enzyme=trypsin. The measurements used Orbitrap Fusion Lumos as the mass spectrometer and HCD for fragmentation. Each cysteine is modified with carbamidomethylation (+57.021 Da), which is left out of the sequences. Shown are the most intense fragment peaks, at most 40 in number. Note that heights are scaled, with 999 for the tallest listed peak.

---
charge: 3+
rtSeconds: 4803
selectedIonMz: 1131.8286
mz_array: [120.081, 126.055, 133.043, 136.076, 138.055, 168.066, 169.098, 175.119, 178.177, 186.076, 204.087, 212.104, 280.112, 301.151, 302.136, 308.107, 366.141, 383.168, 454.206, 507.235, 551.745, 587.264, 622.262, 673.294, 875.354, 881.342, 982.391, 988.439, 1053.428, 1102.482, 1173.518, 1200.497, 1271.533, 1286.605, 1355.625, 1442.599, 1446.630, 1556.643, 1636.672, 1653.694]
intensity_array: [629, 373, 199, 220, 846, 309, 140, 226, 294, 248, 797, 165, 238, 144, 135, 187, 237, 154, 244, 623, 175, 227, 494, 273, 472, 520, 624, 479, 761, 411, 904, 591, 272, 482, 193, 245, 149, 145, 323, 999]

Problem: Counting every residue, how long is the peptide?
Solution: Number of residues: 31.

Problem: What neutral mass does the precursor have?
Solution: 3392.464 Da, i.e. (m/z − 1.00728) × 3.

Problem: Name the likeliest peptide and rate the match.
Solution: TFTGHESDINAICFFPNGNAFATGSDDATCR
Chance of being right: 0.99

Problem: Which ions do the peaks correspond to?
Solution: y1 = 175.119 | y4 = 507.235 | y5 = 622.262 | y8 = 881.342 | y9 = 982.391 | y10 = 1053.428 | y11 = 1200.497 | y12 = 1271.533 | y14 = 1442.599 | y15 = 1556.643 | y16 = 1653.694 | b6 = 673.294 | b8 = 875.354 | b9 = 988.439 | b10 = 1102.482 | b10^2 = 551.745 | b11 = 1173.518 | b11^2 = 587.264 | b12 = 1286.605 | b13 = 1446.630 | y16-NH3 = 1636.672 | PN internal = 212.104 | CF-CO internal = 280.112 | CF internal = 308.107 | PNGN internal = 383.168 | PNGNA internal = 454.206 | F immonium = 120.081 | C(cam) immonium = 133.043